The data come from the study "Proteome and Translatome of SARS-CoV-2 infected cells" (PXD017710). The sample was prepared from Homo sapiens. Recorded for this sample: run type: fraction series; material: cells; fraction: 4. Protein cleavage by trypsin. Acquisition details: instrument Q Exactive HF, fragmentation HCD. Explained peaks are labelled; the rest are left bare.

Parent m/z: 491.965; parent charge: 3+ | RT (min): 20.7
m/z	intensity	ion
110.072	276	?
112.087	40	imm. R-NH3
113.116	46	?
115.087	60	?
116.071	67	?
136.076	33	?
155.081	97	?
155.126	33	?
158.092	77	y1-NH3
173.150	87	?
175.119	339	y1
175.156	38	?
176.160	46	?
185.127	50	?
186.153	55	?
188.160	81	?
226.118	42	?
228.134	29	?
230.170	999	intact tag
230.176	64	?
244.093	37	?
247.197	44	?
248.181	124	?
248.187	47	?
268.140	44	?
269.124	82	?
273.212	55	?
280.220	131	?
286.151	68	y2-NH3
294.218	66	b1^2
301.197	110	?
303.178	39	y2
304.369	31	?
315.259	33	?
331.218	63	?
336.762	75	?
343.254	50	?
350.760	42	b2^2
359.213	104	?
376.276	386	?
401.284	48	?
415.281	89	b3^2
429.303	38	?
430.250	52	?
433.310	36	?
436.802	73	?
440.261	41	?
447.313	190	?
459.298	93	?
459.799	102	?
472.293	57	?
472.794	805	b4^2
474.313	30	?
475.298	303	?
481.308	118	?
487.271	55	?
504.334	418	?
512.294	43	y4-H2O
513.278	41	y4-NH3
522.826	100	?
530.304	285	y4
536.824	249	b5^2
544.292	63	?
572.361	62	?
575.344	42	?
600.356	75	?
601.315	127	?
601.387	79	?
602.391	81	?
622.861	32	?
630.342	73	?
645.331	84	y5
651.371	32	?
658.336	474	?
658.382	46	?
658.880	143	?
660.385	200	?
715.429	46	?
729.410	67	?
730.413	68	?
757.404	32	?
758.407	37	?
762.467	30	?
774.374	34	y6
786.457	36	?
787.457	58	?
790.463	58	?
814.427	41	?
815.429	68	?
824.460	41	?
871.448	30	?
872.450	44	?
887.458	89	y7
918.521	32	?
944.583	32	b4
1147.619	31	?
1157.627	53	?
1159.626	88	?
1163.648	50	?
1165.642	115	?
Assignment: (tmt)-K(tmt)LEDQVQR (prob. 99%)
PTMs: a TMT 6/10/11-plex tag on the N-terminus and a TMT 6/10/11-plex tag on K1 | Calculated monoisotopic mass: 1472.8717 Da | Explained intensity: 33% | Cleavages seen: 7 of 7 | Protein match: Motile sperm domain-containing protein 2 (MOSPD2, Q8NHP6) | Species: Homo sapiens
Probable co-eluting peptide: (tmt)-EAGGGGVGGPGAK(tmt), 3+, precursor 491.28. Ions: 376.276: y1 | 430.250: b2 | 447.313: y2 | 487.271: b3 | 504.334: y3 | 544.292: b4 | 601.315: b5 | 601.387: y4 | 658.336: b6 | 715.429: y6 | 757.404: b7 | 814.427: b8 | 871.448: b9